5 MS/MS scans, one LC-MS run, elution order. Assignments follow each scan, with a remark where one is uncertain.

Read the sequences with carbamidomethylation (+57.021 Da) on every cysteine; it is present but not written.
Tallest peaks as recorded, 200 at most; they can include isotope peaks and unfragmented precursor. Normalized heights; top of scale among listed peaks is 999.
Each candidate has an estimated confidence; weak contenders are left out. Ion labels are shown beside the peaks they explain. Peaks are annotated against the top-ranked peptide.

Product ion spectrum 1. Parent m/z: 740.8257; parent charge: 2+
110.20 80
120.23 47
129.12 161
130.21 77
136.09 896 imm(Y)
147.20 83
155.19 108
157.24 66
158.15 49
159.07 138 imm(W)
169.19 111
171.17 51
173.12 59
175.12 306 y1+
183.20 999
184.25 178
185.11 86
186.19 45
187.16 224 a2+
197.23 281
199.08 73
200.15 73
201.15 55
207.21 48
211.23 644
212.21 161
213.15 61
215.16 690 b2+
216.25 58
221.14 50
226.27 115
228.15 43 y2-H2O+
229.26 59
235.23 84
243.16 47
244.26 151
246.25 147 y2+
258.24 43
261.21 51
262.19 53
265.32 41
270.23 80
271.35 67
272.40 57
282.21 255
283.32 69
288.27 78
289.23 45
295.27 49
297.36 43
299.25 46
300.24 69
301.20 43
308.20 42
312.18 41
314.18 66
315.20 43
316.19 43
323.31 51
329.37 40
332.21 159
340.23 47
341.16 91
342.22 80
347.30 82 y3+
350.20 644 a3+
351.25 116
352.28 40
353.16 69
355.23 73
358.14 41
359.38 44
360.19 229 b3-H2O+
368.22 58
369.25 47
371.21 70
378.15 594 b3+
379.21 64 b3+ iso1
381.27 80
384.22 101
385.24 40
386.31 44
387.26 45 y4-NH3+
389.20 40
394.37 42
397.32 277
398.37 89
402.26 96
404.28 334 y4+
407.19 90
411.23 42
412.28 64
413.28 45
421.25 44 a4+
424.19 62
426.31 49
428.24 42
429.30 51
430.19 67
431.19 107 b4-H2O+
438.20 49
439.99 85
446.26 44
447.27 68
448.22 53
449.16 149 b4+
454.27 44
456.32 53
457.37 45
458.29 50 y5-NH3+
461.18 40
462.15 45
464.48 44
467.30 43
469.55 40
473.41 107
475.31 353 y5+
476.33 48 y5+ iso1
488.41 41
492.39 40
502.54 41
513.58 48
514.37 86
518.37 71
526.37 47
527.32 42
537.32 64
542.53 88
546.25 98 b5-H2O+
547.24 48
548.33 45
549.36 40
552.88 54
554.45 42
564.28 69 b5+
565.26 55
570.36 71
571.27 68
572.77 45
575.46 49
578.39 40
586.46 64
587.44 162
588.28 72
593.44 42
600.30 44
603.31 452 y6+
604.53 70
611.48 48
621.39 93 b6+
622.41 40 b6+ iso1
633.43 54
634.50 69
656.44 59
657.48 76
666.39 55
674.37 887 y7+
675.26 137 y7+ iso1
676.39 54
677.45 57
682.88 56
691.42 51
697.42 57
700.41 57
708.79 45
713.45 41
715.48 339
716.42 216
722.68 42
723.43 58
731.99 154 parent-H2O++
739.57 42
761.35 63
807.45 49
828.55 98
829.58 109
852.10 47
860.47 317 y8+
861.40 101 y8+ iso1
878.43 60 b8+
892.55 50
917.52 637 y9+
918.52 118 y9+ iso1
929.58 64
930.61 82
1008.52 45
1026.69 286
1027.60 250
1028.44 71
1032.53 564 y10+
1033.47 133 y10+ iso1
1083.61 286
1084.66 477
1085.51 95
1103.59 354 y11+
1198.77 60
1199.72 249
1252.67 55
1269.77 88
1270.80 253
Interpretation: [Acetyl]-DGYADGWAQAGTAR
Chance of being right: 0.70

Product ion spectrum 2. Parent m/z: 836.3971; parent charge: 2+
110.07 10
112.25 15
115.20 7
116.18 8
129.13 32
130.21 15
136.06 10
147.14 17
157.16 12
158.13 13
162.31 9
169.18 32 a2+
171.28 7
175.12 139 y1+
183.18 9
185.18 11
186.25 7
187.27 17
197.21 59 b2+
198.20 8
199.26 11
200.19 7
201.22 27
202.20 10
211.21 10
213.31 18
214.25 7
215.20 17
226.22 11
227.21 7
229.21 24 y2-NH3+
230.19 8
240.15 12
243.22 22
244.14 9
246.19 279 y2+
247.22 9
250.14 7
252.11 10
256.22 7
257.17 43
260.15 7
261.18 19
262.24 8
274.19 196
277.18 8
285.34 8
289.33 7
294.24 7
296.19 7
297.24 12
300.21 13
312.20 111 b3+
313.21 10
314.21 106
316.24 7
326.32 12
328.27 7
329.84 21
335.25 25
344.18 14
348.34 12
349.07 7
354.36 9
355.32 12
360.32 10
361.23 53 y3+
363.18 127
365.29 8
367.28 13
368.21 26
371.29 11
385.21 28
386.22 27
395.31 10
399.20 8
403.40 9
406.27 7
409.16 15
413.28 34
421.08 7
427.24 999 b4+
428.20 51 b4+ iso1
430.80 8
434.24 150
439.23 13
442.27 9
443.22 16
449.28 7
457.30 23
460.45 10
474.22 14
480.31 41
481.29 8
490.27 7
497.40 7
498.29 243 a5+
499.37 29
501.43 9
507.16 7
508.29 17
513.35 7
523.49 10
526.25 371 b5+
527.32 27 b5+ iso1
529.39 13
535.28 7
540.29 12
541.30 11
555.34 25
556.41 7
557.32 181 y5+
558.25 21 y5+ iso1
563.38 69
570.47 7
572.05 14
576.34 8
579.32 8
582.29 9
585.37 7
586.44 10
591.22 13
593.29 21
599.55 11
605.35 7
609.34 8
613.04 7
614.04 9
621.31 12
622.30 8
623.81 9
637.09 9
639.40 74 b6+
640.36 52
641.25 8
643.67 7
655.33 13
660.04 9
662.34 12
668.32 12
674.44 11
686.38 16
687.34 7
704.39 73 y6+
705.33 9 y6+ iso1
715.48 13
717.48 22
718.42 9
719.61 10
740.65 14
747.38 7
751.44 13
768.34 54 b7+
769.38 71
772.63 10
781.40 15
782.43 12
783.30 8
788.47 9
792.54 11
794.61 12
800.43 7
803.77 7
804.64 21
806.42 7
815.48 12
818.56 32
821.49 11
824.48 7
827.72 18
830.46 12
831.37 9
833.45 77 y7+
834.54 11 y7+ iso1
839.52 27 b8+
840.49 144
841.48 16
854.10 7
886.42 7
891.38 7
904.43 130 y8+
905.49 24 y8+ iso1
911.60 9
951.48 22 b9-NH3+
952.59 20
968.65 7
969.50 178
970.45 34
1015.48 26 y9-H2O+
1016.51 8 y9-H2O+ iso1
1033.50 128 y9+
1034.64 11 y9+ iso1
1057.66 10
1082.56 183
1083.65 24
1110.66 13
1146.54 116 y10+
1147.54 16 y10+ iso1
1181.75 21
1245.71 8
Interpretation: [Delta:H(2)C(2)]-LGDDVLEAEM[Oxidation]PVDAR
Chance of being right: 0.90

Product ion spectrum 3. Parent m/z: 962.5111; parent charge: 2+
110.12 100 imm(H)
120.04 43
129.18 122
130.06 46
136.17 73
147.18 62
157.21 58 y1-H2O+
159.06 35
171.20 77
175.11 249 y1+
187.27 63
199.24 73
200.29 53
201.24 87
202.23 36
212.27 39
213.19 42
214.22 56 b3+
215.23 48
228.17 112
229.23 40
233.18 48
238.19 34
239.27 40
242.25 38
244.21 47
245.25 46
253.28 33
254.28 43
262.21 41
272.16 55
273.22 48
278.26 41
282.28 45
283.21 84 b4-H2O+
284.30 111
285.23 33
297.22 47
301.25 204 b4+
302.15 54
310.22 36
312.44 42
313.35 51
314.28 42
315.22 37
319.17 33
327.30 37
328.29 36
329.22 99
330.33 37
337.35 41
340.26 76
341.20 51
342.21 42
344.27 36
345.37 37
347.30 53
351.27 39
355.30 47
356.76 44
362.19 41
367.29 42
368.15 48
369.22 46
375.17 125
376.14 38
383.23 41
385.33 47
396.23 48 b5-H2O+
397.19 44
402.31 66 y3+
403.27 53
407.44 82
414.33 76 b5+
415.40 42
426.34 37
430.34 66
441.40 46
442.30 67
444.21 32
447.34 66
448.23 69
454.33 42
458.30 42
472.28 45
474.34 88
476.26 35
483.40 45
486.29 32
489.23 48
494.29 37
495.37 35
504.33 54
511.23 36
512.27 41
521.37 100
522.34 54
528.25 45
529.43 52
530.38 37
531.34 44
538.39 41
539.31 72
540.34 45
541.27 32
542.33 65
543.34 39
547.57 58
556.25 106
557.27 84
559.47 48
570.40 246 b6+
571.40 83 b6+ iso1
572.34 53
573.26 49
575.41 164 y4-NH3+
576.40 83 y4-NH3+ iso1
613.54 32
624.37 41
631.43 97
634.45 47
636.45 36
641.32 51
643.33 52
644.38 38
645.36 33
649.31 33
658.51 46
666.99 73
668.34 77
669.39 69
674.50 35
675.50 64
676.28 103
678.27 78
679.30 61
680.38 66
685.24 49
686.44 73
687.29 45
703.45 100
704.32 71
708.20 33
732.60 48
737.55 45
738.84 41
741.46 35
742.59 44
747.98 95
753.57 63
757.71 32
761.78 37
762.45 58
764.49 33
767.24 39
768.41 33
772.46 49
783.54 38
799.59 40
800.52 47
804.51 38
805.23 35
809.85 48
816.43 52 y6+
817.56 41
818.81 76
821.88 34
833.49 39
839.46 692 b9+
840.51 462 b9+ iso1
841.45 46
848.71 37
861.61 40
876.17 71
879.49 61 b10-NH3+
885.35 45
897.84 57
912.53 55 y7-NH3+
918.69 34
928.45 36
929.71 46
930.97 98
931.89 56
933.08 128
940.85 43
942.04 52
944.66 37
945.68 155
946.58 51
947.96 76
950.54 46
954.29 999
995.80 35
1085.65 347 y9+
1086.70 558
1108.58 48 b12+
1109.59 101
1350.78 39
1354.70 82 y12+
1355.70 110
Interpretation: GGVSLRPGDGVIHSW[Trp->Kynurenin]LNR
Chance of being right: 0.90

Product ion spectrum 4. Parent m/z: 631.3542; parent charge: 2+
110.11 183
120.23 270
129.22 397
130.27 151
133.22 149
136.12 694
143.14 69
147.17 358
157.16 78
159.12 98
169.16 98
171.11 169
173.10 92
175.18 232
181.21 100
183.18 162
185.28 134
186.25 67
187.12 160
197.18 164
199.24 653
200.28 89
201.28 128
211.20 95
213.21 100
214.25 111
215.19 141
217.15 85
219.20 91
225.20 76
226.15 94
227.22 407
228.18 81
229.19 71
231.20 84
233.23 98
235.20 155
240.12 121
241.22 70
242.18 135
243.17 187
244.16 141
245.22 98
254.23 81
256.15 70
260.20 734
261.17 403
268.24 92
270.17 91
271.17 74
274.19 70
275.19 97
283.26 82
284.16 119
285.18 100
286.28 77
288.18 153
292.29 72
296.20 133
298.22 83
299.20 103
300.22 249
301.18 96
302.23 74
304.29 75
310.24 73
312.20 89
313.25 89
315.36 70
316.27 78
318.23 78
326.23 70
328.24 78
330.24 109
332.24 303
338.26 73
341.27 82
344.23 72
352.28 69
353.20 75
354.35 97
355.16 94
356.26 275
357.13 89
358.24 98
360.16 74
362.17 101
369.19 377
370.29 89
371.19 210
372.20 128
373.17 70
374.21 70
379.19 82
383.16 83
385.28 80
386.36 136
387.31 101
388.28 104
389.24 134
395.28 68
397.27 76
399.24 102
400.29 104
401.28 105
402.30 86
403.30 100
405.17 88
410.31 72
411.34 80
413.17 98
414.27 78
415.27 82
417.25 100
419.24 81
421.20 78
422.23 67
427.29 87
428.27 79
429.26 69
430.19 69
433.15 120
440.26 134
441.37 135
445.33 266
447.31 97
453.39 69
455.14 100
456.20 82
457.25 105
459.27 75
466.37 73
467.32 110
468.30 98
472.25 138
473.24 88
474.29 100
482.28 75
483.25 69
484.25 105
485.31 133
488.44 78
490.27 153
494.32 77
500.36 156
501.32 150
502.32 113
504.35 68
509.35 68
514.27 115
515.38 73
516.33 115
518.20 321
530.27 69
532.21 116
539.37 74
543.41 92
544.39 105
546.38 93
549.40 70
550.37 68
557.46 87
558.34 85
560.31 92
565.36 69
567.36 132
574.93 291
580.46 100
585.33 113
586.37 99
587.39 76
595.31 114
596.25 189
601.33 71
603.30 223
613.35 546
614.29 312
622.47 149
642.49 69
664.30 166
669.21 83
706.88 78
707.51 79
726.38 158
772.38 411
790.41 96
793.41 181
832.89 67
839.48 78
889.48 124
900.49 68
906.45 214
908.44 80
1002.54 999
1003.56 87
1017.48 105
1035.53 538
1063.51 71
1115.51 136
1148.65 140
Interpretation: not identified

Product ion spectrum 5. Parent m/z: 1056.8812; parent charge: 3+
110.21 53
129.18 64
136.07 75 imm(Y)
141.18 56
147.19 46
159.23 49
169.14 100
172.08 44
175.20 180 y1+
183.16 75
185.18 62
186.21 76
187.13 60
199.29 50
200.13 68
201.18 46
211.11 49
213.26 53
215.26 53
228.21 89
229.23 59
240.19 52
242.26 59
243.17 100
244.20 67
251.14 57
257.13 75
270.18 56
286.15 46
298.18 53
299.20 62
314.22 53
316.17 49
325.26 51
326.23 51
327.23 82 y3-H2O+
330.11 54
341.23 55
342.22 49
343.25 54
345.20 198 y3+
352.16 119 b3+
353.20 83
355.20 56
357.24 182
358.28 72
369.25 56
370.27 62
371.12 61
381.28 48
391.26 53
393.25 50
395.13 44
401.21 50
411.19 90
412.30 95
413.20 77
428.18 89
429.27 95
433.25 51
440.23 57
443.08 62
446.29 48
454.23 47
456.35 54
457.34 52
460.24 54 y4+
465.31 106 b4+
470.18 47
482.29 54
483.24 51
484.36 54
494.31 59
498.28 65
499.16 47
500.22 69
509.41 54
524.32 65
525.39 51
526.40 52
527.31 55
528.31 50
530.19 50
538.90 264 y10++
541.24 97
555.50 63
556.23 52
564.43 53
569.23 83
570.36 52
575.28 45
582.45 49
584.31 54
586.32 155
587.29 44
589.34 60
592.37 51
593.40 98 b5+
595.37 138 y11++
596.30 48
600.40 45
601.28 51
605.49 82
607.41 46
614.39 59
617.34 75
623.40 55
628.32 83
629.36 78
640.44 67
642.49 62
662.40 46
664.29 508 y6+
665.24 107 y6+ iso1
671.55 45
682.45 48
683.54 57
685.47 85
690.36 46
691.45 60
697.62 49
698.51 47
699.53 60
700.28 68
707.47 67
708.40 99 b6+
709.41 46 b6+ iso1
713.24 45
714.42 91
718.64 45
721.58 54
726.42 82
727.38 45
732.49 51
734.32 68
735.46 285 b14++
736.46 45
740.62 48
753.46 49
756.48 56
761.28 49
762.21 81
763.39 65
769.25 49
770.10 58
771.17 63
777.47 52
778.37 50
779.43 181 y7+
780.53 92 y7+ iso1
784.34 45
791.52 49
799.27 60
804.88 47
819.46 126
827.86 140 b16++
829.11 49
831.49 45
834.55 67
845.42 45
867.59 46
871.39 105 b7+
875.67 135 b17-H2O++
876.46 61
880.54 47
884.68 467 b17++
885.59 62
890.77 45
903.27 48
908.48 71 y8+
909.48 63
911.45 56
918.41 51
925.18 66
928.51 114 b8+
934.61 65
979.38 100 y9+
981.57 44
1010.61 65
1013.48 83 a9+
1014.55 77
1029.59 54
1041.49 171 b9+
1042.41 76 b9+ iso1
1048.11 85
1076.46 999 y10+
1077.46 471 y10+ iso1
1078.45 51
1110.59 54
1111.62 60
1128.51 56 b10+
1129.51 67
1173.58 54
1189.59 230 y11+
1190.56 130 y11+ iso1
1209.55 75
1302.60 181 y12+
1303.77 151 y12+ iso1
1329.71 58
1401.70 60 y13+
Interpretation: TLHLQDYGLSVGNAANLVILPAEN[Deamidated]GFDAVR
Chance of being right: 0.98

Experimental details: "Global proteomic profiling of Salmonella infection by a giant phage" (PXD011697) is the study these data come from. Recorded for this sample: organism: Salmonella enterica serovar Typhimurium; material: cells; medium: M9CA medium with glucose. The proteins had been digested by trypsin. Acquired on Orbitrap Fusion Lumos. Fragment tolerance: 0.5 m/z.